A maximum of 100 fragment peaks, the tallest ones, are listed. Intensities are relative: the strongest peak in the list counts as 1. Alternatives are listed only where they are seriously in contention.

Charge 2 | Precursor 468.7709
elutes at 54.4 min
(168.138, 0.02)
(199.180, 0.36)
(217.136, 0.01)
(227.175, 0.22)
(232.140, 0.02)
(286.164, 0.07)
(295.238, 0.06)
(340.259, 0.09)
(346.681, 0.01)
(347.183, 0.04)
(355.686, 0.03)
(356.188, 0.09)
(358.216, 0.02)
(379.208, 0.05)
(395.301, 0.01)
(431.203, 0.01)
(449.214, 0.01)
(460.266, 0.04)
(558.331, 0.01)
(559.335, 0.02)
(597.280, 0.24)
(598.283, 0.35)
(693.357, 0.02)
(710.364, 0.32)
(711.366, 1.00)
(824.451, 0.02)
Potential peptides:
  LLIMSFGR (highly likely, 95%)
Molecular formula: C43H73N11O10S
Calculated mass: 935.5263 Da
Precursor mass error: +1.1 ppm
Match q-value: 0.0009
Precursor neutral mass: 935.527 Da
Stretches of unproven order: M4-S5, G7-R8
Peaks accounted for:
m/z 199.180: a2
m/z 227.175: b2
m/z 232.140: y2
m/z 340.259: b3
m/z 346.681: y6-H2O^2
m/z 355.686: y6^2
m/z 358.216: int LIM
m/z 379.208: y3
m/z 449.214: y4-NH3
m/z 558.331: b5
m/z 597.280: y5
m/z 710.364: y6

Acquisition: The sample analysed here came from Mus musculus. Urine exosomes isolated by differential ultracentrifugation, DTT-treated, urea-denatured, reduced, alkylated, trypsin digested, C18 cleanup; nano-HPLC coupled to LTQ XL Orbitrap, CID top3, label-free quantitation, triplicate runs. Conditions of this sample: genotype: humanized sickle cell disease (Townes); material: urinary exosomes. Peptides were produced with trypsin as the protease. Fragmentation technique: CID.